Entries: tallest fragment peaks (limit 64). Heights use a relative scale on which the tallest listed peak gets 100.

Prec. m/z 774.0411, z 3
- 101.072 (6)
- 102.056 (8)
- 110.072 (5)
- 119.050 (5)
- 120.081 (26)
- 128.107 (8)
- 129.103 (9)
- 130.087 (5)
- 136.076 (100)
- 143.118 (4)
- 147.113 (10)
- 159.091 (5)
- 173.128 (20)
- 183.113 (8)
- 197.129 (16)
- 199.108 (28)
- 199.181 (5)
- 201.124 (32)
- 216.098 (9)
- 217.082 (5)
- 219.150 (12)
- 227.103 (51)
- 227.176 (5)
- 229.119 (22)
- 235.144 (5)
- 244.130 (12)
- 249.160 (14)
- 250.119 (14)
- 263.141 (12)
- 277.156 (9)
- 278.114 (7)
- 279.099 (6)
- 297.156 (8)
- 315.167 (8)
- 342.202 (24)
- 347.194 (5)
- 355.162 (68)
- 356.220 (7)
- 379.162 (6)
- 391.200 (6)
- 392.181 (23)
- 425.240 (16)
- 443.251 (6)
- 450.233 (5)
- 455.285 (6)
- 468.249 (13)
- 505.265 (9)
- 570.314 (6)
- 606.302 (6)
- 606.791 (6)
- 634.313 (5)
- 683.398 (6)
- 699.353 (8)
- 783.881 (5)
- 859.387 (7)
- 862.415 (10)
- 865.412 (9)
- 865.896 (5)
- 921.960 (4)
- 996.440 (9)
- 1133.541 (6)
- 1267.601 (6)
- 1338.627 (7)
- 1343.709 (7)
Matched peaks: 136.076 immonium Y | 201.124 b2 | 120.081 immonium F | 392.181 int IYD | 173.128 a2 | 147.113 y1 | 996.440 y8 | 129.103 y1-H2O | 505.265 int IYDL | 865.412 y15(2+) | 183.113 b2-H2O | 297.156 b3-H2O | 102.056 immonium E | 315.167 b3 | 1338.627 y12 | 859.387 y7 | 379.162 int TNY | 1267.601 y11 | 391.200 int NYI | 130.087 y1-NH3 | 110.072 immonium H | 347.194 y3 | 783.881 y14(2+) | 634.313 y11(2+) | 921.960 y16(2+)
Call: VTNYIYDLASALHSFYN(deam)AEK 0.95
Elemental formula: C107H154N24O34
Monoisotopic mass: 2319.1059 Da
Mass error: -1.9 ppm
Matched intensity: 42%
Observed mass: 2319.101 Da

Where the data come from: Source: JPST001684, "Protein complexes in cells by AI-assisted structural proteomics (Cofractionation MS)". organism=Bacillus subtilis subsp. subtilis str. 168. Experimental condition: strain: 168. The enzyme used for digestion was trypsin. Data acquired on Q Exactive.